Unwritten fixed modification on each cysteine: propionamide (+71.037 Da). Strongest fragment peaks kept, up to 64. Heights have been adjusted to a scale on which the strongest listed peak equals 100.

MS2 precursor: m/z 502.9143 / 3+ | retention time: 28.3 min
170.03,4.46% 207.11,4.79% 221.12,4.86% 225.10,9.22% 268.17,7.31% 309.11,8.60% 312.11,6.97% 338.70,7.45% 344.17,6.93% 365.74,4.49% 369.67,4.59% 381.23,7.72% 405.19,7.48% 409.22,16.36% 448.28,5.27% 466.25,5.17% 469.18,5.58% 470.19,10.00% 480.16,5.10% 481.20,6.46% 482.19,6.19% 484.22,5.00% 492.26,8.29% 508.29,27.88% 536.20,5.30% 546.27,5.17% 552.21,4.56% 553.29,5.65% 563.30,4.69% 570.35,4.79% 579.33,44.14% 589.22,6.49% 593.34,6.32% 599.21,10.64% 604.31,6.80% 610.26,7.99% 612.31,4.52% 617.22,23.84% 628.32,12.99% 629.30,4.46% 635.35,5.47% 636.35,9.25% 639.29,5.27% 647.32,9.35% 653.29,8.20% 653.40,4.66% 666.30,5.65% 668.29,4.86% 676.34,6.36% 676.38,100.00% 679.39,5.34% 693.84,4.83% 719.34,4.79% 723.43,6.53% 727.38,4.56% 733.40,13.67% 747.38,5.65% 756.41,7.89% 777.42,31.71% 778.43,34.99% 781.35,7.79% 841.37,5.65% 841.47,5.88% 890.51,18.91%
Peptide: CM(ox)ASHLTPAVYAR
Match confidence: 98%
Alternative assignments: none close
Modified residues: oxidation on M2
Formula: C64H103N19O19S2
Monoisotopic mass: 1505.7119 Da
Explained intensity: 49%
Backbone bonds with an ion: 7 of 12
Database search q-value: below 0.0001
From protein: Creatine kinase U-type, mitochondrial (CKMT1A, P12532)
Taxon: Homo sapiens
Peptide ends: one end was not made by the enzyme
Order not shown by the fragments: C1-S4, Y11-R13
Fragment ions: [(676.38, "y6"), (579.33, "y5"), (777.42, "y7"), (508.29, "y4"), (617.22, "b5"), (890.51, "y8"), (409.22, "y3"), (599.21, "b5-H2O"), (225.10, "int(SH)"), (309.11, "b5++"), (338.70, "y6++"), (268.17, "int(PAV)"), (589.22, "a5"), (666.30, "b6-CH4SO"), (480.16, "b4")]

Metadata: Source organism: Homo sapiens. Sample conditions: material: cerebral cortex; clinical group: chronic traumatic encephalopathy; extract: sarkosyl-insoluble fraction. The peptides result from digestion with trypsin. Spectra from timsTOF Pro.